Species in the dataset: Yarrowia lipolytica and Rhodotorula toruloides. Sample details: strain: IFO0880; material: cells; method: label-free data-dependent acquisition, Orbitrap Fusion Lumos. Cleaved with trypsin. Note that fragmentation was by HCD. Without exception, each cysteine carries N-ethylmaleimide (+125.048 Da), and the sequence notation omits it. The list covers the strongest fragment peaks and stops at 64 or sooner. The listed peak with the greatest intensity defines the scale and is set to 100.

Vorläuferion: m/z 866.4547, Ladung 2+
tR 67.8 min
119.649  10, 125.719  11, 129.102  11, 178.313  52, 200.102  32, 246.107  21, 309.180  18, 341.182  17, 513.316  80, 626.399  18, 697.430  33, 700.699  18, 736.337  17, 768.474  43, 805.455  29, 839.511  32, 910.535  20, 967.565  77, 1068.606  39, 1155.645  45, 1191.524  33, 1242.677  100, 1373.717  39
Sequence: SGTLMSSTGAAAALPGLAR
Confidence: 99%
Modifications: none
Calculated monoisotopic mass: 1730.8985 Da
Mass error: -2.1 ppm
Intensity explained: 75%
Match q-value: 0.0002
Labelled peaks:
int. GAA 200.102
b3 246.107
b4-H2O 341.182
y5 513.316
y6 626.399
y7 697.430
y8 768.474
y9 839.511
y10 910.535
y11 967.565
y12 1068.606
y13 1155.645
y14 1242.677
y15 1373.717